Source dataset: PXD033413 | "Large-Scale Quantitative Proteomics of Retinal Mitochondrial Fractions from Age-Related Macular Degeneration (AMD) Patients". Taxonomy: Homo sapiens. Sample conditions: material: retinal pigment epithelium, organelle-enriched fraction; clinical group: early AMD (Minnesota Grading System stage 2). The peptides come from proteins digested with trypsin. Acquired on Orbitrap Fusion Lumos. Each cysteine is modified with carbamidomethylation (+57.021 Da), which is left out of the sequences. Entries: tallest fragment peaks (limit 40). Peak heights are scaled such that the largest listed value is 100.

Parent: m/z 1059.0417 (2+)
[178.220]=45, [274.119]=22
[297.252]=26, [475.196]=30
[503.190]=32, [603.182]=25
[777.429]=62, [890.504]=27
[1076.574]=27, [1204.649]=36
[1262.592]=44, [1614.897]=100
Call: HSDYPLSLQWLPGTAYLR (confidence 90%)
Precursor mass error: -2.5 ppm; Matched intensity: 66%; Bond coverage: 5 of 17; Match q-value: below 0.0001; Neutral mass: 2116.069 Da; Order not fixed by the main ion series: H1-Y4, P5-L8, P12-R18
Fragment matches: a4 (475.196), b4 (503.190), y7 (777.429), y8 (890.504), y9 (1076.574), y10 (1204.649), y14 (1614.897)